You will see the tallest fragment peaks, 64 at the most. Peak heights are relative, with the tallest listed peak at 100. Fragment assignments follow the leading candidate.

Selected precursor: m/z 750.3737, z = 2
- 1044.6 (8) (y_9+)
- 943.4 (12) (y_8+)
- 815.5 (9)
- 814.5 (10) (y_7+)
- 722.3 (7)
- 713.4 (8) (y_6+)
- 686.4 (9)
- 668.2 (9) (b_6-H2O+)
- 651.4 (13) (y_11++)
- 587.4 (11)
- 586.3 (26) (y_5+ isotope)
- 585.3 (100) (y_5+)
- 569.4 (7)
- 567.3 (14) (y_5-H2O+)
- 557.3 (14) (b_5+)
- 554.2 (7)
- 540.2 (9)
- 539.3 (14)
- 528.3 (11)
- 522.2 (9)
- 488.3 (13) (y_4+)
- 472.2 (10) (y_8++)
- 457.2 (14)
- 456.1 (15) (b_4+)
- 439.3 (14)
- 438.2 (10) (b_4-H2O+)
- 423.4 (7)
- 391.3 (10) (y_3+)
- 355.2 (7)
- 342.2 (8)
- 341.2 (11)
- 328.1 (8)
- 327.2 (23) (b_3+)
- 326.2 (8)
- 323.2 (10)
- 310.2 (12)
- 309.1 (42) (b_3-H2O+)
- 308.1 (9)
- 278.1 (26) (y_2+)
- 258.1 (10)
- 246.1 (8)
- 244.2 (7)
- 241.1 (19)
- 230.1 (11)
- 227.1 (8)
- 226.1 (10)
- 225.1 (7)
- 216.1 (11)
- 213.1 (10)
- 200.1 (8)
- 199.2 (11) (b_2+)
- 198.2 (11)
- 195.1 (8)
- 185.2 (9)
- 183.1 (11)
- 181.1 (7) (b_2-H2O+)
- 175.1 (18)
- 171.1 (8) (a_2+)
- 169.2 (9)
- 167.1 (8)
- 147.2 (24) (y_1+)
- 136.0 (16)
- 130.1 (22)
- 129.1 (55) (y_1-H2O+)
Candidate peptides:
* (pyro)-QSQETETKPPIMK, almost certain
PTMs: cyclisation to pyroglutamate on the N-terminus
Error: -0.6 ppm
Bond coverage: 11 of 12
Protein match: Zinc finger protein 638 (Znf638, Q61464)
Residues: 1486-1498
Observed mass: 1498.733 Da
Order not shown by the fragments: Q1-S2

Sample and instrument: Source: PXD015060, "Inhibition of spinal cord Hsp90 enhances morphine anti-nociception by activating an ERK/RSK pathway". This one is from Mus musculus. The sample: material: spinal cord lysate; extract: SDS-PAGE gel slice, in-gel trypsin digest. Acquisition was done on Orbitrap Fusion Lumos. Fragment m/z values are accurate only to about 0.5.